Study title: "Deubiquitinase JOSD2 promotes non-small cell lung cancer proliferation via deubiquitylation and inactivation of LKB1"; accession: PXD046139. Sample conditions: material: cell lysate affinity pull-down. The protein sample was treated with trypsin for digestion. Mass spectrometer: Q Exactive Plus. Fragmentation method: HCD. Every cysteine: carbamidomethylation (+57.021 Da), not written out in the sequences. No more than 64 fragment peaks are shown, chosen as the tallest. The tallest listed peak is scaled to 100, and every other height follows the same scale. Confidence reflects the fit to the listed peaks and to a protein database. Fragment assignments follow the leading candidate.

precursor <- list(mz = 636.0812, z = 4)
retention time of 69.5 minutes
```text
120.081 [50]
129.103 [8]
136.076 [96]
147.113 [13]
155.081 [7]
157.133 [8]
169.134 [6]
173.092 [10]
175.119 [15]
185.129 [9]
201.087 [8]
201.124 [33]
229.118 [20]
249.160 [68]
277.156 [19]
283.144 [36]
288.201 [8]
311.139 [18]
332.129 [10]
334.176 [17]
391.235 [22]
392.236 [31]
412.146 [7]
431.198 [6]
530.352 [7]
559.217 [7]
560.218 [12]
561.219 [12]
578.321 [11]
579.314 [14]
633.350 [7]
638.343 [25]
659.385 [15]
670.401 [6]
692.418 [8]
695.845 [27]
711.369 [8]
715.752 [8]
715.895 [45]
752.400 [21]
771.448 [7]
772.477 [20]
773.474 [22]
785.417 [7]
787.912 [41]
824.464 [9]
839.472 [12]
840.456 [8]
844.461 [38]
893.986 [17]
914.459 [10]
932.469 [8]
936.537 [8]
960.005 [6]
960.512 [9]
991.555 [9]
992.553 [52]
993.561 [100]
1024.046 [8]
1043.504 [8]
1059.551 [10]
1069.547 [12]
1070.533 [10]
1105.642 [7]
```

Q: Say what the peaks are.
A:
F immonium 120.081
Y immonium 136.076
y1 175.119
a2 283.144
b2 311.139
int AEM 332.129
int AEMV 431.198
y10++ 638.343
y11++ 695.845
y5 711.369
y12++ 752.400
y13++ 787.912
y6 824.464
y14++ 844.461
y15++ 893.986
y17++ 1024.046
y18++ 1059.551

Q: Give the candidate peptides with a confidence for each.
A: FYLAEMVIAIDSVHQLHYVHR, firm, 99%

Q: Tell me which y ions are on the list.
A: y1, y5, y6, y10, y11, y12, y13, y14, y15, y17 and y18.

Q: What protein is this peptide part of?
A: Serine/threonine-protein kinase MRCK alpha (CDC42BPA, Q5VT25), residues 180 to 200.

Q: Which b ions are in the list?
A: b2.